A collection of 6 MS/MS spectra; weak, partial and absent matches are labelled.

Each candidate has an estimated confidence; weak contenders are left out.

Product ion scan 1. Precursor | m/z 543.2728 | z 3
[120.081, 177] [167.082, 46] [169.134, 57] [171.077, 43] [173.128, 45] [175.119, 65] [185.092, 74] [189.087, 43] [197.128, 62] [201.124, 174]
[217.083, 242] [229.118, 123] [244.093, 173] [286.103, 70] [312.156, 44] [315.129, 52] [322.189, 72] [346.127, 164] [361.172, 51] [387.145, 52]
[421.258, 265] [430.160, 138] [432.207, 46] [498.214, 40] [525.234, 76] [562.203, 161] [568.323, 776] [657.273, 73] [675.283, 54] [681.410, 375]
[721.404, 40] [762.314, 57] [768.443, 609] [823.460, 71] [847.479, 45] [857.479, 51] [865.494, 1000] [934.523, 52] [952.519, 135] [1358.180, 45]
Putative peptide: TDSEEISPSLFVFR via the M+1 peak [confident]
Calculated mass: 1625.7937 Da | Matched intensity: 80%
Assignments: imm(F) (120.081), internal SP-H2O (167.082), internal IS-CO (173.128), y1 (175.119), internal SP (185.092), a2 (189.087), internal IS (201.124), b2 (217.083), b3-H2O (286.103), y2 (322.189), internal SEE (346.127), y3 (421.258), b5 (562.203), y4 (568.323), b6-H2O (657.273), b6 (675.283), y5 (681.410), b7 (762.314), y6 (768.443), y7-H2O (847.479), y7 (865.494), y8-H2O (934.523), y8 (952.519)

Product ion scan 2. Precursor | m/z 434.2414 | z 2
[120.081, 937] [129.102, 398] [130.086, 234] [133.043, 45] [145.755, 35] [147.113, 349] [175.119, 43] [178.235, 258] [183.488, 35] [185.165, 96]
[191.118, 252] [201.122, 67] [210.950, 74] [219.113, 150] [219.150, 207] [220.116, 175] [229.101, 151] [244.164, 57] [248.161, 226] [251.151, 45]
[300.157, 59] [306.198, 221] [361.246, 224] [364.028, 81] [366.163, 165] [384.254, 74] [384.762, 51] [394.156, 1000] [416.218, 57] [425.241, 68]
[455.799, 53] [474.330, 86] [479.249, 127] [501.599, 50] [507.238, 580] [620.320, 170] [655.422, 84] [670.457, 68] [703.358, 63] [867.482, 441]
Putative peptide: C(+39.99)IHILTK [likely]
Assignments: y1-H2O (129.102), y1-NH3 (130.086), y1 (147.113), a2 (229.101), y2 (248.161), internal IH (251.151), y5++ (306.198), y3 (361.246), a3 (366.163), b3 (394.156), precursor-H2O++ (425.241), y4 (474.330), b4 (507.238), b5 (620.320), b6-H2O (703.358), precursor (867.482)

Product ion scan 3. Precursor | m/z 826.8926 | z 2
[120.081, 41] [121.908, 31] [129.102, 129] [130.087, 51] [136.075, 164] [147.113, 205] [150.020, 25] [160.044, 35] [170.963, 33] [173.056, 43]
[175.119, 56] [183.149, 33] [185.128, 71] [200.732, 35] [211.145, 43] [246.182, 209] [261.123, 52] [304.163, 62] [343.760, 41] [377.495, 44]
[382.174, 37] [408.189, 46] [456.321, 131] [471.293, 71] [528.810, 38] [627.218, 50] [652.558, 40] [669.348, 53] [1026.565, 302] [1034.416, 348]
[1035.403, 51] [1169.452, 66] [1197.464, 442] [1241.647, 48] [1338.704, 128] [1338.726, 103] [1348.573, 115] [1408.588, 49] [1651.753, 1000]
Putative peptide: (+43.01)-EAMDHPYFYPIVK [probable]
Calculated mass: 1651.7705 Da | Matched intensity: 51%
Assignments: imm(F) (120.081), y1-H2O (129.102), y1-NH3 (130.087), imm(Y) (136.075), y1 (147.113), b1 (173.056), internal PI-CO (183.149), internal PI (211.145), y2 (246.182), internal PY (261.123), internal PYF (408.189), y4 (456.321), b5 (627.218), y8 (1026.565), b8 (1034.416), b9 (1197.464)

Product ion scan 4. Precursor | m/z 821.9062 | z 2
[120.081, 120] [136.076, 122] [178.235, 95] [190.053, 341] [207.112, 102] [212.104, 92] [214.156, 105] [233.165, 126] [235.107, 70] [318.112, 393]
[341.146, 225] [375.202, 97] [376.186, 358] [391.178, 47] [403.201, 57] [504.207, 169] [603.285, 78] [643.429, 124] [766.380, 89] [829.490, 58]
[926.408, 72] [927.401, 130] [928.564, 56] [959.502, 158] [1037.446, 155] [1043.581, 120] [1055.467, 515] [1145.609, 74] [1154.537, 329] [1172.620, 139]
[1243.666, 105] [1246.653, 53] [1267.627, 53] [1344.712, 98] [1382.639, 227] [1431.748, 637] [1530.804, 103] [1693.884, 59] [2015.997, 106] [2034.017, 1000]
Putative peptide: FLDLVQ(+0.98)C(+57.02)YLDAER [possible]
Assignments: imm(F) (120.081), imm(Y) (136.076), a2 (233.165), y3 (375.202), b3 (376.186), y6 (766.380), y7 (926.408), y8-H2O (1037.446), y8 (1055.467), y9 (1154.537), y10 (1267.627), y11 (1382.639)

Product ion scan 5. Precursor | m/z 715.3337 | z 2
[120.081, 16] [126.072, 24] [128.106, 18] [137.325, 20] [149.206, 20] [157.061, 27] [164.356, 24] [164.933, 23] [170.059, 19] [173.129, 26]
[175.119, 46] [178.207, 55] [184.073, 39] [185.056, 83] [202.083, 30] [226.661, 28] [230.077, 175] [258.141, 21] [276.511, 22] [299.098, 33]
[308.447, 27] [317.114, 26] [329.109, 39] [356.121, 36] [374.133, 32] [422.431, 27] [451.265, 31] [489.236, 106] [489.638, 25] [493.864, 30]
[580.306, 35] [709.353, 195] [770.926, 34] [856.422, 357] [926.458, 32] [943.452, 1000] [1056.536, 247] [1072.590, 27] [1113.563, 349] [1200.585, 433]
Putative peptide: NN(+0.98)SGLSFEELYR [possible]; or N(+0.98)NSGLSFEELYR [unlikely]
Assignments (first sequence): imm(F) (120.081), y1 (175.119), a2 (202.083), b2 (230.077), b3-H2O (299.098), b3 (317.114), b4-H2O (356.121), b4 (374.133), y3 (451.265), y4 (580.306), y5 (709.353), y6 (856.422), y7 (943.452), y8 (1056.536), y9 (1113.563), y10 (1200.585)

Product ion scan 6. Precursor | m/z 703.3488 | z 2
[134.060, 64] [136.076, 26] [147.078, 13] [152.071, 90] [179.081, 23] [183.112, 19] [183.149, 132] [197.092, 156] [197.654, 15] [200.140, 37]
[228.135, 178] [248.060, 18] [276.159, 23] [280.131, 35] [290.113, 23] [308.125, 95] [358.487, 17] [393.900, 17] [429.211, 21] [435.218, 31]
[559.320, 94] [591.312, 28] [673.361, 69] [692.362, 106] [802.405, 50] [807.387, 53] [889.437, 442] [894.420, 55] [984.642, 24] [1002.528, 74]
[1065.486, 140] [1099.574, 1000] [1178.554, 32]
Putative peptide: LNIGNSN(+0.98)TGVSSNK [confident]
Calculated mass: 1404.6845 Da | Matched intensity: 20%
Assignments: a2 (200.140), b2 (228.135), y4 (435.218), y6 (591.312), y7 (692.362), y8 (807.387), y9 (894.420), y11 (1065.486)

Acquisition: Species listed for the study: Spodoptera frugiperda and Trichoplusia ni. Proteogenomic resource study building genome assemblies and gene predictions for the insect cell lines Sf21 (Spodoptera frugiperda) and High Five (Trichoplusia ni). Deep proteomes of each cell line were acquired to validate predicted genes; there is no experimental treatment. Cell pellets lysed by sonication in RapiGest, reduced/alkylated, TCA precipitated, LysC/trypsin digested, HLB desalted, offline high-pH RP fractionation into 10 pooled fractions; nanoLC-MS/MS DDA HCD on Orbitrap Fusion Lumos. Enzyme used for proteolysis: trypsin. Multiply charged fragments may be listed at their singly charged m/z, since the data were charge-deconvoluted.